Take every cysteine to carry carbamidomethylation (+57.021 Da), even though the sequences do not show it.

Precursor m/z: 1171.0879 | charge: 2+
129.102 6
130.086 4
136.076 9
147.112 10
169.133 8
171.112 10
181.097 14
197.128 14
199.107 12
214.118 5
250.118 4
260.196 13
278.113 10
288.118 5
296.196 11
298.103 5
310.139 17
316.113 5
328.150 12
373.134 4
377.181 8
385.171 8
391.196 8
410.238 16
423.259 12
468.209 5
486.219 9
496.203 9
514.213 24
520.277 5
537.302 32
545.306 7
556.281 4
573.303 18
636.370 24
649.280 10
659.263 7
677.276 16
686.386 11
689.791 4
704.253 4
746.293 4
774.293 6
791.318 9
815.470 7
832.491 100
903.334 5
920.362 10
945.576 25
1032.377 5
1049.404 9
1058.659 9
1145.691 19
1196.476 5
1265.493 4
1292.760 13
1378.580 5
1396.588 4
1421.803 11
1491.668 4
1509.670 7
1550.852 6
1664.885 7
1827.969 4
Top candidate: PTEGEYNEEFSLLPVVNYLK
Estimated probability: 0.99
Mods: none; Elemental formula: C108H161N23O35; Monoisotopic mass: 2340.1525 Da; Precursor mass error: +3.7 ppm; Intensity explained: 96%; Backbone bonds with an ion: 17 of 19; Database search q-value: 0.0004; Measured neutral mass: 2340.161 Da; Order not fixed by the main ion series: P1-T2, P14-V15
Peaks accounted for: 129.102 [y1-H2O]; 130.086 [y1-NH3]; 136.076 [immonium Y]; 147.112 [y1]; 169.133 [internal-PV-CO]; 171.112 [a2]; 181.097 [b2-H2O]; 197.128 [internal-PV]; 199.107 [b2]; 214.118 [internal-VN]; 250.118 [internal-YN-CO]; 260.196 [y2]; 278.113 [internal-YN]; 288.118 [internal-TEG]; 296.196 [internal-PVV]; 298.103 [internal-EGE-H2O]; 310.139 [b3-H2O]; 316.113 [internal-EGE]; 328.150 [b3]; 373.134 [internal-NEE]; 377.181 [internal-VNY]; 385.171 [b4]; 391.196 [internal-NYL]; 410.238 [internal-PVVN]; 423.259 [y3]; 486.219 [a5]; 496.203 [b5-H2O]; 514.213 [b5]; 520.277 [y4-NH3]; 537.302 [y4]; 573.303 [internal-PVVNY]; 636.370 [y5]; 649.280 [a6]; 659.263 [b6-H2O]; 677.276 [b6]; 686.386 [internal-PVVNYL]; 774.293 [b7-NH3]; 791.318 [b7]; 815.470 [y7-NH3]; 832.491 [y7]; 903.334 [b8-NH3]; 920.362 [b8]; 945.576 [y8]; 1032.377 [b9-NH3]; 1049.404 [b9]; 1058.659 [y9]; 1145.691 [y10]; 1196.476 [b10]; 1265.493 [b11-H2O]; 1292.760 [y11]; 1378.580 [b12-H2O]; 1396.588 [b12]; 1421.803 [y12]; 1491.668 [b13-H2O]; 1509.670 [b13]; 1550.852 [y13]; 1664.885 [y14]

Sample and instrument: Proteolysis was carried out with trypsin. For these measurements the instrument was Q Exactive and fragmentation was done by HCD.